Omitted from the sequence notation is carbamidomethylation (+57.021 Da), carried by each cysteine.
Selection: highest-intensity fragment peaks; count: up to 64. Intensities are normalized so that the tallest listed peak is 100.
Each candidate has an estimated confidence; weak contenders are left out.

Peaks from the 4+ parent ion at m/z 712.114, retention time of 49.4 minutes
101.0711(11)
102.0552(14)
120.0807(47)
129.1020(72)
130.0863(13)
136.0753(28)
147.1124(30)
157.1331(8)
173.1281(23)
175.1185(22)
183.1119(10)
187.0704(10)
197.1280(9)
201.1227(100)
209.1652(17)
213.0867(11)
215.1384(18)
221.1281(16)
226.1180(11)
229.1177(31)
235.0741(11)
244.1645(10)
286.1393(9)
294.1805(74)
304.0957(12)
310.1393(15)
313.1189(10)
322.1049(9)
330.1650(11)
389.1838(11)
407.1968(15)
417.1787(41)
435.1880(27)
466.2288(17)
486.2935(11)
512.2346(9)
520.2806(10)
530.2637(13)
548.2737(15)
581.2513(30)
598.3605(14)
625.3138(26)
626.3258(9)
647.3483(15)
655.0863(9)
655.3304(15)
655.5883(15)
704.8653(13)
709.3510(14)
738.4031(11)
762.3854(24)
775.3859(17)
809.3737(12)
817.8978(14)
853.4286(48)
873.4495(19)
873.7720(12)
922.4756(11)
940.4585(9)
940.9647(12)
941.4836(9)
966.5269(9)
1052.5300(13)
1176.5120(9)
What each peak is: y1 147.1124 | y2 294.1805 | y4 466.2288 | y5 581.2513 | y6 709.3510 | y9 1052.5300 | y11^2+ 647.3483 | y12^2+ 704.8653 | y13^2+ 762.3854 | y16^2+ 940.4585 | y23^4+ 655.0863 | b2 229.1177 | b8 853.4286 | b9 966.5269 | y1-H2O 129.1020 | y1-NH3 130.0863 | y14-NH3^2+ 817.8978 | a2 201.1227 | int. TL-H2O 197.1280 | int. PD 213.0867 | int. TL 215.1384 | int. PPD 310.1393 | int. PPDTT 512.2346 | int. PPDTTL 625.3138 | immonium Q 101.0711 | immonium E 102.0552 | immonium F 120.0807 | y16^2+ isotope 940.9647
Possible peptides:
#1 DLPPDTTLLDLQN(deam)N(deam)KITEIKDGDFK (90%)
#2 DLPPDTTLLDLQ(deam)NN(deam)KITEIKDGDFK (5%)
Localization is not certain.
PTMs: deamidation on N13 and deamidation on N14; Chemical formula: C125H201N29O46; Monoisotopic mass: 2844.4281 Da; Cleavages seen: 12 of 24; From protein: Decorin (DCN, P07585); Residues: 78-102; Precursor neutral mass: 2844.427 Da

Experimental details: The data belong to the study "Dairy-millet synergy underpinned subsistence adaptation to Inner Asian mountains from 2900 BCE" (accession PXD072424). The biological material was derived from Homo sapiens. The sample: material: dental calculus; extract: EDTA demineralization, FASP tryptic digest. Proteins were subjected to digestion with trypsin. The measurements were made on Q Exactive HF.